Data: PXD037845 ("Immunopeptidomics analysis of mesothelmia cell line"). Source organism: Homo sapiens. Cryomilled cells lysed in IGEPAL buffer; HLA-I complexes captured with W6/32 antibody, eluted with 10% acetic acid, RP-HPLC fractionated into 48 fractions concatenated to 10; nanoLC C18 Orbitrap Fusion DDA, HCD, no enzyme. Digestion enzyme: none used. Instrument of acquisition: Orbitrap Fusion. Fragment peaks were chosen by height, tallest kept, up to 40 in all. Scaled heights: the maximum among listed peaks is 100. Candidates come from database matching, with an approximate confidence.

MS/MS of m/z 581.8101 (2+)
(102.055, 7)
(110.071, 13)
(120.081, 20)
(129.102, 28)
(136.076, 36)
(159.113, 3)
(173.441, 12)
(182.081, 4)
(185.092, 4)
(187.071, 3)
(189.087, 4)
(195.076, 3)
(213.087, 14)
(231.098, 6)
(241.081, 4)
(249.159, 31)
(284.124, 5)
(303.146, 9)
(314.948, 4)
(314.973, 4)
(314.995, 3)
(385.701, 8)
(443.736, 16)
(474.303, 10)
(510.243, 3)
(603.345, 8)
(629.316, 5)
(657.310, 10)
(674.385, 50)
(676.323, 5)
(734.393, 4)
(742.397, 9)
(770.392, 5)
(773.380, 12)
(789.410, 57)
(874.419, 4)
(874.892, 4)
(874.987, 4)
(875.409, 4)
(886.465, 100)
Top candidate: YIPDAESVRL, 0.99
PTMs: none
Elemental formula: C52H83N13O17
Monoisotopic mass: 1161.6030 Da
Precursor mass error: +2.3 ppm
Intensity explained: 64%
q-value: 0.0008
Source protein: Ubiquitin carboxyl-terminal hydrolase 31 (USP31, Q70CQ4)
Protein's organism: Homo sapiens
Measured neutral mass: 1161.606 Da
Order not shown by the fragments: Y1-I2, S7-V8, R9-L10
Assigned peaks:
(102.055, 7) imm E
(110.071, 13) ?
(120.081, 20) ?
(129.102, 28) ?
(136.076, 36) imm Y
(159.113, 3) ?
(173.441, 12) ?
(182.081, 4) ?
(185.092, 4) internal PD-CO
(187.071, 3) internal DA
(189.087, 4) ?
(195.076, 3) ?
(213.087, 14) internal PD
(231.098, 6) ?
(241.081, 4) ?
(249.159, 31) a2
(284.124, 5) internal PDA
(303.146, 9) ?
(314.948, 4) ?
(314.973, 4) ?
(314.995, 3) ?
(385.701, 8) ?
(443.736, 16) y8 2+
(474.303, 10) y4
(510.243, 3) ?
(603.345, 8) y5
(629.316, 5) ?
(657.310, 10) ?
(674.385, 50) y6
(676.323, 5) ?
(734.393, 4) ?
(742.397, 9) ?
(770.392, 5) ?
(773.380, 12) ?
(789.410, 57) y7
(874.419, 4) ?
(874.892, 4) ?
(874.987, 4) ?
(875.409, 4) b8
(886.465, 100) y8